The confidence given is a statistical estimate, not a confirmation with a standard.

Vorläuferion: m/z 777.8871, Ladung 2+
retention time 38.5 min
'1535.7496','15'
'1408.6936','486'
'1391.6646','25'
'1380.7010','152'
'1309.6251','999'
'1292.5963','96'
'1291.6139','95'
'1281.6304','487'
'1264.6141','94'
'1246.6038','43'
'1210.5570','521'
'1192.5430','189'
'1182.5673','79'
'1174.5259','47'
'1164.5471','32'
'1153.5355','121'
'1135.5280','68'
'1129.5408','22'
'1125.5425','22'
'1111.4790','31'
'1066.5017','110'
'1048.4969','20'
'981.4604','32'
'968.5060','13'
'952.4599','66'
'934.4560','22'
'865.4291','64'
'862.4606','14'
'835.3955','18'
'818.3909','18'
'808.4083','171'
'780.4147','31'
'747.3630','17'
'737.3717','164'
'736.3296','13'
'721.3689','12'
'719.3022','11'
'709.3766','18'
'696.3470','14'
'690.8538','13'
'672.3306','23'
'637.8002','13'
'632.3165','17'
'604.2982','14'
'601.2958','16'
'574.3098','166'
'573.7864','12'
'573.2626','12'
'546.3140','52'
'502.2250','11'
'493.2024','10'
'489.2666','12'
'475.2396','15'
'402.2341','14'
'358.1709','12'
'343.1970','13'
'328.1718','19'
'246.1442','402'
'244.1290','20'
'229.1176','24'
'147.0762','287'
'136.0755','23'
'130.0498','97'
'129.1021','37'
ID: GNRFVYAGSNSGVVQ, 0.99
Mods: none
Elemental formula: C67H103N21O22
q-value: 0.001
From protein: Semaphorin-4D (SEMA4D, Q92854)
Position in protein: 483-497
Order taken from the database: G1-R3
Identified fragments: y1-NH3 = 130.0498, Y immonium = 136.0755, y1 = 147.0762, y2-NH3 = 229.1176, int(SGV) = 244.1290, y2 = 246.1442, b3 = 328.1718, int(SGVV) = 343.1970, int(NSGV) = 358.1709, y4 = 402.2341, b4 = 475.2396, y5 = 489.2666, a5 = 546.3140, b5 = 574.3098, y7-H2O = 672.3306, a6 = 709.3766, b6 = 737.3717, y8 = 747.3630, a7 = 780.4147, b7 = 808.4083, y9 = 818.3909, b8 = 865.4291, b9-H2O = 934.4560, b9 = 952.4599, y10 = 981.4604, b10-H2O = 1048.4969, b10 = 1066.5017, a11 = 1125.5425, b11-H2O = 1135.5280, b11 = 1153.5355, a12 = 1182.5673, b12-H2O = 1192.5430, b12 = 1210.5570, a13 = 1281.6304, b13-H2O = 1291.6139, b13-NH3 = 1292.5963, b13 = 1309.6251, a14 = 1380.7010, b14-NH3 = 1391.6646, b14 = 1408.6936

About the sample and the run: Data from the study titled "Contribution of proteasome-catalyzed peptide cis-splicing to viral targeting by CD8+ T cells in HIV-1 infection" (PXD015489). Taxon: Homo sapiens. Recorded for this sample: strain: C8166; material: T cell line cells; treatment: uninfected; extract: HLA class I-bound peptides (W6/32 immunoprecipitation). No protease digestion was performed before the peptides were measured. Note that the instrument was Orbitrap Fusion Lumos.